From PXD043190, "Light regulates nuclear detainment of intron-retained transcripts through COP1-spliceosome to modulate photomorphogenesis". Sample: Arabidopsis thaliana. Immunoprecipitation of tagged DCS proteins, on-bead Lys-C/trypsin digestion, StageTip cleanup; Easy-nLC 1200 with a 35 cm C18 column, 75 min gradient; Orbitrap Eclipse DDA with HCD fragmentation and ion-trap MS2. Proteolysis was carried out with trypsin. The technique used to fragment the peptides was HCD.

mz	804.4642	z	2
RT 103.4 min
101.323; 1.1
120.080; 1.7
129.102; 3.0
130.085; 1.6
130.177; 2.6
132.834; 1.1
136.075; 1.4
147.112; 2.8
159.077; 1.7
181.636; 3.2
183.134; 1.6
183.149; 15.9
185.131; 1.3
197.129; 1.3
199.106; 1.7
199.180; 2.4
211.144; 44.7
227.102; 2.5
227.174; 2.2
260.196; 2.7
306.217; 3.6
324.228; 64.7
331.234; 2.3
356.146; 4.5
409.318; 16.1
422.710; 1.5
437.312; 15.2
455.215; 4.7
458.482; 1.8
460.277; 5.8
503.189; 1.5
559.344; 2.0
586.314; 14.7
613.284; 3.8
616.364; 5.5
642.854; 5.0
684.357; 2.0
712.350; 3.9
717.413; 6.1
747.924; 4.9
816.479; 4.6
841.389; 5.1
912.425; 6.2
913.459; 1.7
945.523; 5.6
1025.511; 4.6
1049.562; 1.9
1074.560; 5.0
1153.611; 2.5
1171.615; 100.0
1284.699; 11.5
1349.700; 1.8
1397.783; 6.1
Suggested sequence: LPLLPEEVTGVEALK - confident, 99%
Mods: none | Elemental formula: C74H126N16O23 | Precursor error: -2.7 ppm | Bonds covered: 14 of 14 | Neutral mass: 1606.914 Da
Peaks accounted for: y1 147.112, y2 260.196, y3 331.234, y4 460.277, y5 559.344, y6 616.364, y7 717.413, y8 816.479, y9 945.523, y10 1074.560, y11 1171.615, y11²⁺ 586.314, y12 1284.699, y12²⁺ 642.854, y13 1397.783, y14²⁺ 747.924, b2 211.144, b3 324.228, b4 437.312, y1-H2O 129.102, y1-NH3 130.085, y11-H2O 1153.611, b3-H2O 306.217, a2 183.149, a4 409.318, int TG 159.077, int PE-CO 199.106, int LL-CO 199.180, int PE 227.102, int LL 227.174, int PEE 356.146, int PEEV 455.215, int PEEVTG 613.284